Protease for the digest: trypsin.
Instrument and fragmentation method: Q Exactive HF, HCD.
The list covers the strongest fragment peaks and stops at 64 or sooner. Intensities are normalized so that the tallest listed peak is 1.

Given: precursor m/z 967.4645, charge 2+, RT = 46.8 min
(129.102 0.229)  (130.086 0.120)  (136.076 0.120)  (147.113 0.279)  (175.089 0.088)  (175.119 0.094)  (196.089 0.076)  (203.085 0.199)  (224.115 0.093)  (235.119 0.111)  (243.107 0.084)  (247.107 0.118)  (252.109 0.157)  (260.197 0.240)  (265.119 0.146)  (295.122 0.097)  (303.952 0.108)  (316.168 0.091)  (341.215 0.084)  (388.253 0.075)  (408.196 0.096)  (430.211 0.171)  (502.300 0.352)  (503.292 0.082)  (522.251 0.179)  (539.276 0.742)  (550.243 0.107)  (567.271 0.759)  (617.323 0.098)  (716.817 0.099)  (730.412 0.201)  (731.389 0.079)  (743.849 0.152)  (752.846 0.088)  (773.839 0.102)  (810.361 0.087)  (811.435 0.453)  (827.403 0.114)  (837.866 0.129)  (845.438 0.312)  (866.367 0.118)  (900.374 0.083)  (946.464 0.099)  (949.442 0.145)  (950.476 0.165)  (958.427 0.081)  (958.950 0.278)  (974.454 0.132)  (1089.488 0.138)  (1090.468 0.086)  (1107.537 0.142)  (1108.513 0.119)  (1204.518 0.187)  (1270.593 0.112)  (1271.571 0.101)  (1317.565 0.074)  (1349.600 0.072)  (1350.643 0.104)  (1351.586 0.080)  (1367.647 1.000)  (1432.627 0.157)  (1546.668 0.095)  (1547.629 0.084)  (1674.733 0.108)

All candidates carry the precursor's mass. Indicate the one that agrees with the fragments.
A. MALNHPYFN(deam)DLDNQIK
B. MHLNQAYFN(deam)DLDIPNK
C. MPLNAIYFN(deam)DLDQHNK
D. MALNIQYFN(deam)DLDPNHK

A.

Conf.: 0.99
Labelled peaks: y1-H2O+ (129.102), y1-NH3+ (130.086), immonium Y (136.076), y1+ (147.113), a2+ (175.089), b2+ (203.085), int(NH-CO) (224.115), int(HP) (235.119), int(NQ) (243.107), int(NH) (252.109), y2+ (260.197), b3+ (316.168), y3+ (388.253), b4+ (430.211), y4+ (502.300), a5+ (539.276), b5-NH3+ (550.243), b5+ (567.271), y5+ (617.323), b12++ (716.817), y6+ (730.412), y12-H2O++ (743.849), y12++ (752.846), b13++ (773.839), b7-NH3+ (810.361), b7+ (827.403), b14++ (837.866), y7+ (845.438), a8+ (946.464), prec-NH3++ (958.950), b8+ (974.454), b9+ (1089.488), y9+ (1107.537), b10+ (1204.518), y10+ (1270.593), y11-NH3+ (1350.643), y11+ (1367.647), b12+ (1432.627), b13+ (1546.668), b14+ (1674.733)